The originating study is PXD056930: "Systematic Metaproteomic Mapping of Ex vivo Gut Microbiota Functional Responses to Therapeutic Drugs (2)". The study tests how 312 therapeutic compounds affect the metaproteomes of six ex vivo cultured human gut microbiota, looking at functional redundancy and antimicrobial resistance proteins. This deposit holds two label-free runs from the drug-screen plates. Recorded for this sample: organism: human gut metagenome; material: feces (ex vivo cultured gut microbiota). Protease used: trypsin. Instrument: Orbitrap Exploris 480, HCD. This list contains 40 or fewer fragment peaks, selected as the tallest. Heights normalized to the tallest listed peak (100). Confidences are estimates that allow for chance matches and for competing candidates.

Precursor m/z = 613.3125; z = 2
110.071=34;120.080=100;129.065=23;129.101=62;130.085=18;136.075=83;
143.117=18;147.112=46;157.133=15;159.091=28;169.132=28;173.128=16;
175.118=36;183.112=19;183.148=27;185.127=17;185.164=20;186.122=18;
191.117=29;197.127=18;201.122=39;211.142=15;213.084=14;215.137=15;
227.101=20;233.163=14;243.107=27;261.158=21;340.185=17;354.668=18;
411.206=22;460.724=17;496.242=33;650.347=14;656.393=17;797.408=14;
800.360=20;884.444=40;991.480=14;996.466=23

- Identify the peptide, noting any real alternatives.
  GANVSFGEFGLK [98%]

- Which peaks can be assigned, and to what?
    147.112 y(1)
  650.347 y(6)
  797.408 y(7)
  884.444 y(8)
  129.065 b(2)
  243.107 b(3)
  129.101 y(1)-H2O
  130.085 y(1)-NH3
  120.080 imm. F

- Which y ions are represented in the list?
  y1, y6, y7 and y8.

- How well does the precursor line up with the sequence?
  The calculated m/z equals 613.3142; accordingly, the error equals -2.8 ppm.